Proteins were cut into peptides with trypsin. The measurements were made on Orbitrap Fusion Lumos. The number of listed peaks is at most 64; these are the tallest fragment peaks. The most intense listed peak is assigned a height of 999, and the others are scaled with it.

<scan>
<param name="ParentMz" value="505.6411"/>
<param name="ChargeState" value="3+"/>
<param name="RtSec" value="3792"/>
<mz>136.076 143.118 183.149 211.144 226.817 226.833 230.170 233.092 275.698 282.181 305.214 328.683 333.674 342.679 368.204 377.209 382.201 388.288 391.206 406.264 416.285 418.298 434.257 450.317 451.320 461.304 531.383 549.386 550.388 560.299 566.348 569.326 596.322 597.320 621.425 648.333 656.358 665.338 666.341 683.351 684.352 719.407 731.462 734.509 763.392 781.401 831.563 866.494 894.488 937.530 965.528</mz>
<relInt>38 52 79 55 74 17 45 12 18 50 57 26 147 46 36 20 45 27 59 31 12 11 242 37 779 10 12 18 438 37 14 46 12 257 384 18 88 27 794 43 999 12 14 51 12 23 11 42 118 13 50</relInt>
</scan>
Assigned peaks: y1 +K(tmtpro) 451.32; y2 +V 550.39; y2++ 275.70; y3 +A 621.43; y4 +L 734.51; y5 +P 831.56; y5++ 416.29; b1 +(tmtpro)-E 434.26; b2 +Y 597.32; b3 +S 684.35; b4 +P 781.40; b5 +L 894.49; b6 +A 965.53; b3-H2O 666.34; b4-H2O 763.39; a1 406.26; a2 569.33; a3 656.36; a5 866.49; a6 937.53; internal-PL-CO 183.15; internal-PL 211.14; internal-PLA 282.18; Imm-Y 136.08; intact tag 305.21
Suggested sequence: (tmtpro)-EYSPLAVK(tmtpro)
Match confidence: 99%
Could also be: none in contention
Elemental formula: C58[13C]14H117N11[15N]4O19; Explained intensity: 84%; Bonds covered: 7 of 7; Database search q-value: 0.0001; Order taken from the database: none